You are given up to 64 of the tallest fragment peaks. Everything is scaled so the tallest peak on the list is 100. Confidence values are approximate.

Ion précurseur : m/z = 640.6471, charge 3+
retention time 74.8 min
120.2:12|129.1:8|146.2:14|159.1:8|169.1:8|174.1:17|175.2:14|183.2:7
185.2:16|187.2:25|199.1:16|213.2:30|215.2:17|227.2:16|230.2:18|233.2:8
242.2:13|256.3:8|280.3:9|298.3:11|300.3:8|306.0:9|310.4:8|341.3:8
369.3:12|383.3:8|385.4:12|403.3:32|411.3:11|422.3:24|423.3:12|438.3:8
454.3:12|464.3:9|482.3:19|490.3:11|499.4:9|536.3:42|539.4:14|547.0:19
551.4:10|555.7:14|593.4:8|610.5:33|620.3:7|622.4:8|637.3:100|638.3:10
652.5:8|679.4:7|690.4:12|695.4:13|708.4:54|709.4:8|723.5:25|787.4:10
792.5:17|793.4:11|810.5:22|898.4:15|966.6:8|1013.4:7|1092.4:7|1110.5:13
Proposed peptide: APSLLQLSPDW[+3.9949]ATNSC[+57.0215]R 90%
Modifications: oxidation to kynurenine on W11 and carbamidomethylation on C16 | Molecular formula: C81H130N24O28S | Precursor error: -0.6 ppm | Share of listed intensity explained: 52%
Annotated peaks: b(2) at 169.1, b(3) at 256.3, a(4) at 341.3, b(4) at 369.3, y(3) at 422.3, b(9)^2 or a(5) at 454.3, b(5)-H2O at 464.3, b(5) at 482.3, y(4) at 536.3, y(9)-H2O^2 at 547.0, y(9)^2 at 555.7, b(6)-NH3 at 593.4, b(6) at 610.5, y(5)-NH3 at 620.3, y(5) at 637.3, y(5) iso1 at 638.3, y(6)-H2O at 690.4, y(6) at 708.4, y(6) iso1 at 709.4, b(7) at 723.5, b(8)-H2O at 792.5, b(8) at 810.5, y(7) at 898.4, y(8) at 1013.4, y(9)-H2O at 1092.4, y(9) at 1110.5

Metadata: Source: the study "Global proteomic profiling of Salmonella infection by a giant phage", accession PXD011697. The peptides come from proteins digested with trypsin. Acquisition was done on Orbitrap Fusion Lumos. Low-resolution MS/MS; allow 0.5 m/z on fragment masses.